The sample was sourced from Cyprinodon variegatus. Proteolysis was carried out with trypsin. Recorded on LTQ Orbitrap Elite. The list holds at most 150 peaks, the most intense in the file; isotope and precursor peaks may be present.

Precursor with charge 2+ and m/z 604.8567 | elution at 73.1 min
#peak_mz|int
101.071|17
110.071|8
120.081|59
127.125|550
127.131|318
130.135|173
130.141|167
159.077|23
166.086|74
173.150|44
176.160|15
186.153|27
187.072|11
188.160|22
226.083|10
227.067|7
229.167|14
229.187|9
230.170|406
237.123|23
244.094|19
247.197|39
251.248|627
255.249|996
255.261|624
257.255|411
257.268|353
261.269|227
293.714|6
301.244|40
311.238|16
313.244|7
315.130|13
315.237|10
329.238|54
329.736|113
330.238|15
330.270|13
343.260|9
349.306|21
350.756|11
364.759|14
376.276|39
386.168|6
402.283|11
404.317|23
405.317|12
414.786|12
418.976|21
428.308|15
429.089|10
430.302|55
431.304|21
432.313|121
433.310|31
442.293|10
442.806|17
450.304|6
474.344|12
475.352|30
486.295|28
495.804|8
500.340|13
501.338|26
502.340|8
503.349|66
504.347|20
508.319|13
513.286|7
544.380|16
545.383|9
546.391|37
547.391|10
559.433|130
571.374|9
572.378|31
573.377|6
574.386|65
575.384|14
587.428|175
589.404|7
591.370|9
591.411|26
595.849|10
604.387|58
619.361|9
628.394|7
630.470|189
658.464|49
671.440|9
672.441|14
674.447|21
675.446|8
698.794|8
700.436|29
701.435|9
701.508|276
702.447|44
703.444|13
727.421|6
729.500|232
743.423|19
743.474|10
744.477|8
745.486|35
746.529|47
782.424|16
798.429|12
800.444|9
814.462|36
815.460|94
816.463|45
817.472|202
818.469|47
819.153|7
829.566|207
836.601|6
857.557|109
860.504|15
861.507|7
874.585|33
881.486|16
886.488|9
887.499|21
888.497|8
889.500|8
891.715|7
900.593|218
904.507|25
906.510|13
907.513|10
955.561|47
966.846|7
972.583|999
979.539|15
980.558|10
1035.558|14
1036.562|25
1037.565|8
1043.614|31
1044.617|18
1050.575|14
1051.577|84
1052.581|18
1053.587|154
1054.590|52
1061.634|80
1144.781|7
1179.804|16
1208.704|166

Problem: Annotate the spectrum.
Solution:
ion	m/z
y1	166.086
y2	237.123
b1	587.428
b2	658.464
b3	729.500
b4	857.557
b5	972.583
b6	1043.614
b5-NH3	955.561
a1	559.433
a2	630.470
a3	701.508
a4	829.566
prec-H2O++	595.849
prec	1208.704
int. AQD	315.130
int. AAQD	386.168
immonium Q	101.071
immonium F	120.081
cleaved tag	230.170
reporter	127.125
reporter	127.131
reporter	130.135
reporter	130.141
b6 iso1	1044.617

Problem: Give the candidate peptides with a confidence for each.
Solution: [+229.1629]-K[+229.1629]AAQDAF (confidence 0.95)

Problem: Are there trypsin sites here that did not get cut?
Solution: Number missed: 1, directly after K1.